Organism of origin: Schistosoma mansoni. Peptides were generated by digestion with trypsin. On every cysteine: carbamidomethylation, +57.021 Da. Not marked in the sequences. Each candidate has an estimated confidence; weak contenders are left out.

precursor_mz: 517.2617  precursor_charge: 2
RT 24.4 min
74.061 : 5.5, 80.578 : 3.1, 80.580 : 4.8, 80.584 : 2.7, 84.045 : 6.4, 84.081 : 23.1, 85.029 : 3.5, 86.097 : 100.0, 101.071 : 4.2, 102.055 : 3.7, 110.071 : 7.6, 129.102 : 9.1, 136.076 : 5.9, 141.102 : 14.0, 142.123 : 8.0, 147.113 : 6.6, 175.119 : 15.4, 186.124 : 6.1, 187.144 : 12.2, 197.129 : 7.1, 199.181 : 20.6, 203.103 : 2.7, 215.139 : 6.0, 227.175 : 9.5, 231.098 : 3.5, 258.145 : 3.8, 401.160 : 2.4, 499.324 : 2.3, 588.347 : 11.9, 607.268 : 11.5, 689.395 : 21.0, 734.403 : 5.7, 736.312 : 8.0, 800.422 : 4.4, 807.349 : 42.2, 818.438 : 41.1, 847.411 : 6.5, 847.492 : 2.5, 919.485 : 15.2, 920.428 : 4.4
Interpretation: ILAETESDR (confidence 0.99)
Modified residues: none; Molecular formula: C42H72N12O18; Theoretical neutral mass: 1032.5088 Da; Mass error: +0.1 ppm; Share of listed intensity explained: 49%; Cleavages seen: 5 of 8; Precursor neutral mass: 1032.509 Da; Order taken from the database: T5-D8
Marked peaks:
| m/z | ion |
|---|---|
| 86.097 | Imm-L/I |
| 807.349 | y7 |
| 199.181 | a2 |
| 175.119 | y1 |
| 607.268 | y5 |
| 227.175 | b2 |
| 736.312 | y6 |
| 84.045 | Imm-E-H2O |
| 74.061 | Imm-T |
| 920.428 | y8 |
| 102.055 | Imm-E |
| 231.098 | internal ET |
| 203.103 | internal ET-CO |
Probable second peptide in the scan: ITETSQVVR/2 at m/z 516.79, with b2 215.139, y5 588.347, y6 689.395, y7 818.438, y8 919.485